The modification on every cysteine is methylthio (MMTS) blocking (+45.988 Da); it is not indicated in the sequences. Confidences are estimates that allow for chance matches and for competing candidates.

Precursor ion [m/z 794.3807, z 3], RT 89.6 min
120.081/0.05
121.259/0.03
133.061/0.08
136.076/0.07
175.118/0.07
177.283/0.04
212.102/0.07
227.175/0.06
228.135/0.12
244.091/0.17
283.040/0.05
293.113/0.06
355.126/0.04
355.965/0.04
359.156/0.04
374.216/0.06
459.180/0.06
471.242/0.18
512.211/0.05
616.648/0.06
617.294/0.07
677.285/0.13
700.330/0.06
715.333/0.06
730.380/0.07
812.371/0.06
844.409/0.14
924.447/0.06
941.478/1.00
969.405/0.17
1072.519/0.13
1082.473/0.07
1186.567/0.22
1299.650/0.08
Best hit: DQQSAFYEILNMPNLNEAQR, 0.99
Monoisotopic mass: 2380.1118 Da; Explained intensity: 86%; Backbone bonds with an ion: 12 of 19; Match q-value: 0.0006; Measured neutral mass: 2380.120 Da; Stretches of unproven order: D1-Q2, Q3-S4, A5-F6, Y7-E8, P13-N14, N16-E17, A18-Q19
Labelled peaks: 120.081 [imm F]; 136.076 [imm Y]; 175.118 [y1]; 212.102 [int(PN)]; 227.175 [int(IL)]; 228.135 [int(LN)]; 244.091 [b2]; 293.113 [int(YE)]; 355.126 [b3-17]; 374.216 [y3]; 459.180 [b4]; 471.242 [y8^2]; 512.211 [b5-18]; 617.294 [y5]; 677.285 [b6]; 730.380 [y6]; 844.409 [y14-17^2]; 924.447 [y8-17]; 941.478 [y8]; 969.405 [b8]; 1072.519 [y9]; 1082.473 [b9]; 1186.567 [y10]; 1299.650 [y11]

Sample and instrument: The peptides come from proteins digested with trypsin. Spectra were acquired by HCD fragmentation.